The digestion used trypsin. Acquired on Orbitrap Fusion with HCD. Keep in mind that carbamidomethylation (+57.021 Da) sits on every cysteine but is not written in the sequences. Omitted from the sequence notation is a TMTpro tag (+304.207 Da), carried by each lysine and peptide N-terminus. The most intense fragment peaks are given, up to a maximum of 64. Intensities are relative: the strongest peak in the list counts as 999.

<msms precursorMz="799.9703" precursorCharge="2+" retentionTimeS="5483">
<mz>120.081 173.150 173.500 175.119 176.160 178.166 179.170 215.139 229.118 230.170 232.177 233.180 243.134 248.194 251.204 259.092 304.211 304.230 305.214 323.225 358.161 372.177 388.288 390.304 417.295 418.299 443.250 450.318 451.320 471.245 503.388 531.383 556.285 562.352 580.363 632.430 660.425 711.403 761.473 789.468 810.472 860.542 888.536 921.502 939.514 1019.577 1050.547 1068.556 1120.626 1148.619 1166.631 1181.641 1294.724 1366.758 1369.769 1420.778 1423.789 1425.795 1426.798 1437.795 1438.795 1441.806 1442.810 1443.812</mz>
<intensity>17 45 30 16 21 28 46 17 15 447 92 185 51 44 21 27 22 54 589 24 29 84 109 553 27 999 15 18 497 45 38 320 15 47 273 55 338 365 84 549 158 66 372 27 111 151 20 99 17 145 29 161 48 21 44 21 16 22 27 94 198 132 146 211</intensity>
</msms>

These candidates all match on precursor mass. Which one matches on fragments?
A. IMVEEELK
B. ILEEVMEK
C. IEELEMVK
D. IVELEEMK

B, sequence ILEEVMEK.

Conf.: high
Fragment annotation:
- 451.320: y1
- 580.363: y2
- 711.403: y3
- 810.472: y4
- 939.514: y5
- 1068.556: y6
- 1181.641: y7
- 418.299: b1
- 531.383: b2
- 660.425: b3
- 789.468: b4
- 888.536: b5
- 1019.577: b6
- 1148.619: b7
- 562.352: y2-H2O
- 921.502: y5-H2O
- 1050.547: y6-H2O
- 390.304: a1
- 503.388: a2
- 632.430: a3
- 761.473: a4
- 860.542: a5
- 1120.626: a7
- 215.139: int(LE-CO)
- 229.118: int(EV)
- 243.134: int(LE)
- 259.092: int(EE)
- 358.161: int(EEV)
- 372.177: int(LEE)
- 471.245: int(LEEV)
- 305.214: whole tag